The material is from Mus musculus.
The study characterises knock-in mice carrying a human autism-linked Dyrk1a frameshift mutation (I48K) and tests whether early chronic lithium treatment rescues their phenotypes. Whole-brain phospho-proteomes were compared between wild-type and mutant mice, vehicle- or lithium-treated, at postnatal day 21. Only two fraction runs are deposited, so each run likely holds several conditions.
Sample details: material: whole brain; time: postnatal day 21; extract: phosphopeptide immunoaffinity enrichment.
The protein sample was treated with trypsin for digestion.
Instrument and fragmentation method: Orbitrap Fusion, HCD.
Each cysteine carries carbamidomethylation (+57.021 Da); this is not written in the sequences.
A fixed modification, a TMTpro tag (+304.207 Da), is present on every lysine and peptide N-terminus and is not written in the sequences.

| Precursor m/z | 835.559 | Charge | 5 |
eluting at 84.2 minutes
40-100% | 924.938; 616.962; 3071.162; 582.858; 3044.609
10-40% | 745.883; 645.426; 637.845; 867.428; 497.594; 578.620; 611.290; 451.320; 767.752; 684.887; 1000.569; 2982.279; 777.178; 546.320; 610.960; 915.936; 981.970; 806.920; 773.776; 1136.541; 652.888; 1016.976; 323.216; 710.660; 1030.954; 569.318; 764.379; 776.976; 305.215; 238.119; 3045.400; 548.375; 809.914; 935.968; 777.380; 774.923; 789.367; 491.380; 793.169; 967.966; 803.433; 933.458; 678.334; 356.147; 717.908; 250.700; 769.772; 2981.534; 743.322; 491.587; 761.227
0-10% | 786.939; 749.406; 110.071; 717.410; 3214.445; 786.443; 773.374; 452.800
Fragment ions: 924.938 = b13^2+; 616.962 = b13^3+; 582.858 = y7^2+; 745.883 = b10^2+; 637.845 = b8^2+; 867.428 = b12^2+; 497.594 = b10^3+; 578.620 = b12^3+; 451.320 = y1; 684.887 = y9^2+; 915.936 = b13-H2O^2+; 806.920 = y11^2+; 652.888 = y9-CH4SO^2+; 569.318 = b7^2+; 305.215 = cleaved tag; 809.914 = b11^2+; 774.923 = y11-CH4SO^2+; 717.908 = y10-CH4SO^2+ 13C; 749.406 = y10^2+; 110.071 = imm H; 717.410 = y10-CH4SO^2+; 452.800 = y5^2+
Rank 1: SVRDEVFHTDQDDPS[Phospho]S[Phospho]S[Phospho]DDEGM[Oxidation]PYTRPVK
Conf.: 0.80
Also possible: other, probability 0.20